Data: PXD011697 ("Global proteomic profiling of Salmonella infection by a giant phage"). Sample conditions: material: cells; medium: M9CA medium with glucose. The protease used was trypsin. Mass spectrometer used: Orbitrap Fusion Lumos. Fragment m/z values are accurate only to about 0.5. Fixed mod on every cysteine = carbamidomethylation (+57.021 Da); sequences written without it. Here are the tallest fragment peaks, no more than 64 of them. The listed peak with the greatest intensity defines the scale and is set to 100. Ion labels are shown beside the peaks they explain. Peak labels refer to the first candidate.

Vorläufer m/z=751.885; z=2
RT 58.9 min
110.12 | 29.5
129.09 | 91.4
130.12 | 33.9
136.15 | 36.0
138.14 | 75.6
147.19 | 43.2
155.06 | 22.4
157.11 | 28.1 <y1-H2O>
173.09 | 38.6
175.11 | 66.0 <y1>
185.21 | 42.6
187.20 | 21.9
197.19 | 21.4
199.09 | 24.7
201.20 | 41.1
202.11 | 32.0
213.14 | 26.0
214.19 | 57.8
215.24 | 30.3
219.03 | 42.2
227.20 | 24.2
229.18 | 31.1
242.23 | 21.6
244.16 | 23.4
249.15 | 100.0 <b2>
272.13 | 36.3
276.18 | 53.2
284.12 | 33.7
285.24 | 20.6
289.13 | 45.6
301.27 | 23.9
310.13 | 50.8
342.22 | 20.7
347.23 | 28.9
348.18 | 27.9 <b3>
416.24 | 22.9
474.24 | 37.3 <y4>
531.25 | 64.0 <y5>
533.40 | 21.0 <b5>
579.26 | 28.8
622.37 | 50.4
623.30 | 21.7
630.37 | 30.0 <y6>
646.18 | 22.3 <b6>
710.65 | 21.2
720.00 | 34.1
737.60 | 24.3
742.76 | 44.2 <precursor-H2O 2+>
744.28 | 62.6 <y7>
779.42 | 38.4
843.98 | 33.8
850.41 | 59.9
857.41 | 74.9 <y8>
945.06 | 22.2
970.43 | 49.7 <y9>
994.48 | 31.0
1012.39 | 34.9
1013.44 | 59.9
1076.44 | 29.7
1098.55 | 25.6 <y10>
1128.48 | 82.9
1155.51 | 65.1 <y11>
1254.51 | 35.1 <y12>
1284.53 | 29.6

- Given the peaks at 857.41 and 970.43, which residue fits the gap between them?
  The gap amounts to 113.02; the matching residue is leucine or isoleucine (L/I) at residue mass 113.08.

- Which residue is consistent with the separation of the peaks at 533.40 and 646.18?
  The gap comes to 112.78. The residue that fits is leucine or isoleucine (L/I), residue mass 113.08.

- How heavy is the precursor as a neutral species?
  A neutral mass of 1501.755 Da follows from (m/z − 1.00728) × 2.

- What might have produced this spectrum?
  TM(+15.99)VGQLLNVGPSDR
Estimated confidence: very high
Not ruled out: none close

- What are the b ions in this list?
  b2, b3, b5 and b6.

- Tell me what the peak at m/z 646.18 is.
  Identity of m/z 646.18: b6 - the first 6 residues (TMVGQL), charge 1+.

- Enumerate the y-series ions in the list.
  y1, y4, y5, y6, y7, y8, y9, y10, y11 and y12.